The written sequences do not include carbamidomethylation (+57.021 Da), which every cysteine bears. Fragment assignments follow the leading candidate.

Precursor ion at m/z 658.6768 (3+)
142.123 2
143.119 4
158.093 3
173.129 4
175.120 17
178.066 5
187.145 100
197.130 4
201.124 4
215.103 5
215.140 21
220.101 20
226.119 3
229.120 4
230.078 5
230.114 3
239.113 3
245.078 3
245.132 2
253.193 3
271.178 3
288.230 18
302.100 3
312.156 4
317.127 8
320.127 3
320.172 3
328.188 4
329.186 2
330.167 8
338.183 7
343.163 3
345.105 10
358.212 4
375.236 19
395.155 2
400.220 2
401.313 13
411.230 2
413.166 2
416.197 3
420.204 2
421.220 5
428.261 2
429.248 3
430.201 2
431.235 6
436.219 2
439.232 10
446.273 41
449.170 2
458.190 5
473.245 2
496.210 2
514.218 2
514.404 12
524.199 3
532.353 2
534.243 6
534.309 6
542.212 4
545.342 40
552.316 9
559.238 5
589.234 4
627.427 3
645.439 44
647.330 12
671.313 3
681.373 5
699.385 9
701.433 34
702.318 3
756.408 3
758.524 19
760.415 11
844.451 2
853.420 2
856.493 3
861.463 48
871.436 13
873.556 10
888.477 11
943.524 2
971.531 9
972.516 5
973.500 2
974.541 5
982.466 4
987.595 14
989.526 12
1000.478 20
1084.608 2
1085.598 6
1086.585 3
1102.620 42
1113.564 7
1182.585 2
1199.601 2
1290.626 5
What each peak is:
175.120	y_1 +R
375.236	y_3 +SL
446.273	y_4 +A
545.342	y_5 +V
701.433	y_6 +K[+27.9949]
861.463	y_7 +C
431.235	y_7^2
974.541	y_8 +L
201.124	b_2 +SL
338.183	b_3 +H
439.232	b_4 +T
552.316	b_5 +L
699.385	b_6 +F
756.408	b_7 +G
871.436	b_8 +D
436.219	b_8^2
1000.478	b_9 +E
1113.564	b_10 +L
158.093	y_1-NH3
271.178	y_2-NH3
358.212	y_3-NH3
428.261	y_4-H2O
429.248	y_4-NH3
320.172	b_3-H2O
421.220	b_4-H2O
534.309	b_5-H2O
681.373	b_6-H2O
853.420	b_8-H2O
982.466	b_9-H2O
173.129	a_2
302.100	internal GDE
320.127	internal FGD
416.197	internal CK[+27.9949]V
449.170	internal FGDE
First choice: SLHTLFGDELCK[+27.9949]VASLR (high)
Modifications: formylation on K12 | Formula: C86H140N24O27S | Calculated monoisotopic mass: 1973.0040 Da | Precursor error: +2.3 ppm | Explained intensity: 39% | Bonds covered: 14 of 16 | From protein: Albumin (ALB, P02769) | Position in protein: 89-105 | Measured neutral mass: 1973.009 Da

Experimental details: The biological material was derived from Toxoplasma gondii RH. The study identifies interaction partners of the Toxoplasma gondii protein VMP1. Anti-HA immunoprecipitates from parasites expressing auxin-degradable, HA-tagged VMP1 (not treated with auxin) were compared with immunoprecipitates from the untagged parental line, in three experiments each. Experimental condition: strain: RH TIR1; material: tachyzoites grown in human foreskin fibroblasts; genotype: parental (RHTIR1); treatment: no auxin (IAA); time: 48 h post-infection; extract: anti-HA immunoprecipitate. Enzyme used for proteolysis: trypsin. Instrument = Q Exactive HF; fragmentation = HCD.